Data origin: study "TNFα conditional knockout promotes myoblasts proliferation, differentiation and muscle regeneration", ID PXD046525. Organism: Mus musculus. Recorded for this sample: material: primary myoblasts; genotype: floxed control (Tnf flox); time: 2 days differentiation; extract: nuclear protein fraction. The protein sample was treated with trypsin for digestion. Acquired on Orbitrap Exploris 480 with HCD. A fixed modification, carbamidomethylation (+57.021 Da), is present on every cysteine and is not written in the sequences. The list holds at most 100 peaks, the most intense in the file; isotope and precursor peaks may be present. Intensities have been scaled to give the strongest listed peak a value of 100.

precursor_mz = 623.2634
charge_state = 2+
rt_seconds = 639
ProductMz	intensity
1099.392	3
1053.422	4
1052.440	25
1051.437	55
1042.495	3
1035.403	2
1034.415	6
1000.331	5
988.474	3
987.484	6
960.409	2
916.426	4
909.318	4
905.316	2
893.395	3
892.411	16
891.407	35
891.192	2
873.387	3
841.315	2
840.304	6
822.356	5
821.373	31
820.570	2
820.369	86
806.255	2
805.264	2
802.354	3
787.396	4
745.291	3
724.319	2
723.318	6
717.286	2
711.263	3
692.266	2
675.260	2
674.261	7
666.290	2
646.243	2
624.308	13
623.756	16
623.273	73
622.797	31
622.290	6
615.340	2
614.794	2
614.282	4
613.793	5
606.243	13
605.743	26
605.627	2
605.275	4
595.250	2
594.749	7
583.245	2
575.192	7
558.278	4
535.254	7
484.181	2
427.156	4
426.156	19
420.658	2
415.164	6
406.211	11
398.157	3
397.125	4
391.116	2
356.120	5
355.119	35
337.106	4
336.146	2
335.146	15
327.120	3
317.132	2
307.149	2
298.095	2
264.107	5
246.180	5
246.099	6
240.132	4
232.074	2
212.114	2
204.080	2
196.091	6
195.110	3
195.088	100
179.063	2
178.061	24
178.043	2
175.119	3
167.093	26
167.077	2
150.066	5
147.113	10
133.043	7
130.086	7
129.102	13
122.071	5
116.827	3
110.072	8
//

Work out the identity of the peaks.
b2 = 195.088, y7 = 820.369, y9 = 1051.437, b3 = 355.119, y8 = 891.407, y7 isotope = 821.373, a2 = 167.093, y9 isotope = 1052.440, b4 = 426.156, y8 isotope = 892.411, y1-H2O = 129.102, y3 = 406.211, y1 = 147.113, immonium H = 110.072, int. PGMECV = 674.261, y4 = 535.254, int. PGMEC = 575.192, y1-NH3 = 130.086, y10++ = 594.749, immonium C(cam) = 133.043, y9-NH3 = 1034.415, y6 = 723.318, int. PGME = 415.164, b8 = 840.304, b2 isotope = 196.091, b3 isotope = 356.120, b9 = 1000.331, y2 = 246.180, b3-H2O = 337.106, b4 isotope = 427.156, a4 = 398.157, y8-H2O = 873.387, b10 = 1099.392, a3 = 327.120, b7 = 711.263, y7-H2O = 802.354, y5 = 666.290, b8++ = 420.658, int. CA = 232.074, int. CA-CO = 204.080, int. HC = 298.095, y10++ isotope = 595.250, y6 isotope = 724.319, int. PGMECV isotope = 675.260, b8 isotope = 841.315

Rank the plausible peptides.
GHCAPGMECVK (99%)

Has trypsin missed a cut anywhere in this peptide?
The peptide contains none.

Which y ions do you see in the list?
y1, y2, y3, y4, y5, y6, y7, y8, y9 and y10.

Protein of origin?
Insulin-like growth factor-binding protein 7 (Igfbp7, Q61581), residues 78 to 88.